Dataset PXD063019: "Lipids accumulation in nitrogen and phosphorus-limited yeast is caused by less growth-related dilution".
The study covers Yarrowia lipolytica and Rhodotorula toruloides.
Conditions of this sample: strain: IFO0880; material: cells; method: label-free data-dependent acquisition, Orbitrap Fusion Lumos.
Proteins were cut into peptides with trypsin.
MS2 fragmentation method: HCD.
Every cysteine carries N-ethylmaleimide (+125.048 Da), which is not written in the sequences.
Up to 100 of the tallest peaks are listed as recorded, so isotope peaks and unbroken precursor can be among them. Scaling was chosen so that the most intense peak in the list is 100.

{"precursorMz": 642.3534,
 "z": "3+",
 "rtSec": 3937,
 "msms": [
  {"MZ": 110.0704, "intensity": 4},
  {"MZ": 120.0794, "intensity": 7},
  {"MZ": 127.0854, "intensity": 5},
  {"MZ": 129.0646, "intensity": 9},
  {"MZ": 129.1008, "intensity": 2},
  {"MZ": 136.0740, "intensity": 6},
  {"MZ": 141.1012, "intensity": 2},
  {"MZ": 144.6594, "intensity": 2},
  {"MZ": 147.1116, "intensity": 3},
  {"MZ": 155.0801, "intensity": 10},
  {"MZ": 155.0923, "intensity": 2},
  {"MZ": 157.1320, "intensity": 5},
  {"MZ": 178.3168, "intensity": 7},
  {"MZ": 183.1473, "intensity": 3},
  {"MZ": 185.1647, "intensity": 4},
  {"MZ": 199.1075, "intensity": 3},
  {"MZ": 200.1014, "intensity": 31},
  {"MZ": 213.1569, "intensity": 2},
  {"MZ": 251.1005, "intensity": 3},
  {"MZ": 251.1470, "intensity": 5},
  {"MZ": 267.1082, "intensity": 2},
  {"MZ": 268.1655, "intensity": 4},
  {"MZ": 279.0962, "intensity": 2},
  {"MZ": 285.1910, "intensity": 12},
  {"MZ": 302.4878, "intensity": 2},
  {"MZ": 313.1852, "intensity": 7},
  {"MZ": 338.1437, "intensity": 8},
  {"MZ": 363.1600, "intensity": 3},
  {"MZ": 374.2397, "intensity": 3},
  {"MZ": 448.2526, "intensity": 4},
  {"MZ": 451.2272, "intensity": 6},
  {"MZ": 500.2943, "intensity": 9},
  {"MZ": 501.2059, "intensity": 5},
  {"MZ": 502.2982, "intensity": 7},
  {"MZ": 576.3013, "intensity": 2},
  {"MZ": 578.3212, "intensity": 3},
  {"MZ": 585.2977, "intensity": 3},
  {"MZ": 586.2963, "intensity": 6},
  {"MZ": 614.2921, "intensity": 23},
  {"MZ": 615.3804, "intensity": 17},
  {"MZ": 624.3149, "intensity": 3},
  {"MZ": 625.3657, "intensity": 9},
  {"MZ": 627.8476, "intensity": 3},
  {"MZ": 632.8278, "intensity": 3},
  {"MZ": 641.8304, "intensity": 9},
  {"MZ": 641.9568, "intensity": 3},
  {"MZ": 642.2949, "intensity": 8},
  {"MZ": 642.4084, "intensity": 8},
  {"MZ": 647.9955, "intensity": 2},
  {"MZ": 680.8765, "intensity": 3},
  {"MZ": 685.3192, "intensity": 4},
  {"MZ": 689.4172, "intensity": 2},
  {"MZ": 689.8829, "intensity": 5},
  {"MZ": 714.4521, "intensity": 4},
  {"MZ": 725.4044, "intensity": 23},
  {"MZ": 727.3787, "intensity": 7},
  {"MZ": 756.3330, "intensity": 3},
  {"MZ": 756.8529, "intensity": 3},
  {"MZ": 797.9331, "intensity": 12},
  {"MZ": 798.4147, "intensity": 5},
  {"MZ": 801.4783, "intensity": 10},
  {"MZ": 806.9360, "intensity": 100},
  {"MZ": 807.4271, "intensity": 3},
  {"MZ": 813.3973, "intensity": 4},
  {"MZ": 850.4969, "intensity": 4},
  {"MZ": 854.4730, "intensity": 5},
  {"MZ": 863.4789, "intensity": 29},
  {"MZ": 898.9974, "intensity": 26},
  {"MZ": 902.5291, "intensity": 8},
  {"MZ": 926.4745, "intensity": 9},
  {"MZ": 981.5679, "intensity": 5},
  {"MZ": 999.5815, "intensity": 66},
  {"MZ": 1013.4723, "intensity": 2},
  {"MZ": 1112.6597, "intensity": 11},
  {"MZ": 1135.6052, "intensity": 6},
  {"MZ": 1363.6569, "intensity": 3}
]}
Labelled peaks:
110.0704: Imm-H
129.0646: b2
129.1008: y1-H2O
136.0740: Imm-Y
147.1116: y1
199.1075: internal PT
200.1014: b3
267.1082: internal EH
285.1910: y3-H2O
313.1852: b4
338.1437: internal AEH
374.2397: y4
451.2272: internal AEHL
500.2943: y10^2
501.2059: internal YAEH
502.2982: y5
615.3804: y6
625.3657: y12^2
680.8765: y13-H2O^2
689.8829: y13^2
714.4521: y7
725.4044: y14^2
797.9331: y15-H2O^2
798.4147: y15-NH3^2
801.4783: y8
806.9360: y15^2
813.3973: b8
854.4730: y16-H2O^2
863.4789: y16^2
898.9974: y17^2
902.5291: y9
926.4745: b9
981.5679: y10-H2O
999.5815: y10
1112.6597: y11
Proposed peptides:
  GAALYAEHLPTSVLQAGVK [0.99]
Formula: C87H141N23O26; Calculated monoisotopic mass: 1924.0418 Da; Matched intensity: 71%; Cleavages seen: 15 of 18; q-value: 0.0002